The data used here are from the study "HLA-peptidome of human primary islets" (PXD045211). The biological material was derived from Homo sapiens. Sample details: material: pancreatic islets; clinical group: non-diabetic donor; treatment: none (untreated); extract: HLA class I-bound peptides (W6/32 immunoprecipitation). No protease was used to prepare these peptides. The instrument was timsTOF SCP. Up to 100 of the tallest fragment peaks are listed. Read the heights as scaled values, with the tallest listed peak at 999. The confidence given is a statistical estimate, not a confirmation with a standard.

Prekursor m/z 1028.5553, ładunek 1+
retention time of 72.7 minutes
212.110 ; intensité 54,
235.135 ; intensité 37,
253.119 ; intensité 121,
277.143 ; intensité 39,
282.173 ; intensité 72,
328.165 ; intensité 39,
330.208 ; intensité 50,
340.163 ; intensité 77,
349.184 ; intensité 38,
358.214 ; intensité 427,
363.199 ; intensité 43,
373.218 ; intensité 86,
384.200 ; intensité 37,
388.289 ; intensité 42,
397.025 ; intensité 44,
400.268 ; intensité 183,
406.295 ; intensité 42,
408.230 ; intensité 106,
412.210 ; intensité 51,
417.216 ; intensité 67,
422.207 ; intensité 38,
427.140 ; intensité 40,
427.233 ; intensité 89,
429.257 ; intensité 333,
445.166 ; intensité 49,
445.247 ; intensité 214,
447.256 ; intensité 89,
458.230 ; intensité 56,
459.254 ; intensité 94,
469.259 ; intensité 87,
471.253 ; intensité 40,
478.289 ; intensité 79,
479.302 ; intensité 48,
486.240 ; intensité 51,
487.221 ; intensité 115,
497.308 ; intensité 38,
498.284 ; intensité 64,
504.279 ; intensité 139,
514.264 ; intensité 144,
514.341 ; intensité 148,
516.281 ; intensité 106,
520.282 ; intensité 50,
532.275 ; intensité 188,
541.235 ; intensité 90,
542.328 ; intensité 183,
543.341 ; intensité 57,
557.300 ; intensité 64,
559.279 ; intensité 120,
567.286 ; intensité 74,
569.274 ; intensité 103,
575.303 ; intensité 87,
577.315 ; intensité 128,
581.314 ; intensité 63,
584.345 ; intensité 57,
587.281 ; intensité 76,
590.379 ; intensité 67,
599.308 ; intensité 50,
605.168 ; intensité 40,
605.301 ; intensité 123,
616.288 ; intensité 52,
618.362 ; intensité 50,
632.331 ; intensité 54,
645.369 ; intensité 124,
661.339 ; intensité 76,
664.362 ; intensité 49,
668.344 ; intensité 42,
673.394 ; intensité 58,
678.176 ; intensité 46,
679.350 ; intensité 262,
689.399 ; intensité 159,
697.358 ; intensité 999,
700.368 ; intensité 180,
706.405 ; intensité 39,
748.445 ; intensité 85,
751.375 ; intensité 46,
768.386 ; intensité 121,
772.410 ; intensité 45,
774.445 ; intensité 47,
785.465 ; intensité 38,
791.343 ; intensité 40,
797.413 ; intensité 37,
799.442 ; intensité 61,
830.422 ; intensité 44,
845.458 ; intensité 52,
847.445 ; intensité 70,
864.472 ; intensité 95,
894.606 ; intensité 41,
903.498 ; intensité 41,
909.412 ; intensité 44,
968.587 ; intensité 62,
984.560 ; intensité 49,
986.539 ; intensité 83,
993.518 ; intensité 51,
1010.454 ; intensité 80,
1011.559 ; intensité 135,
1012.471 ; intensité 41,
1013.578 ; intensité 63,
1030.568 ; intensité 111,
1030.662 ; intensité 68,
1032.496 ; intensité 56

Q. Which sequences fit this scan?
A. FLAPLFSSF
Reliability: 99%

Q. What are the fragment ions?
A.
253.12: y2
340.16: y3
487.22: y4
697.36: y6
768.39: y7
429.26: b4
542.33: b5
689.40: b6
679.35: y6-H2O
845.46: b8-H2O
514.34: a5
1011.56: precursor-NH3
358.21: int PLF
445.25: int PLFS
532.28: int PLFSS
543.34: b5 isotope

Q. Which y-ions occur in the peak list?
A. y2, y3, y4, y6 and y7.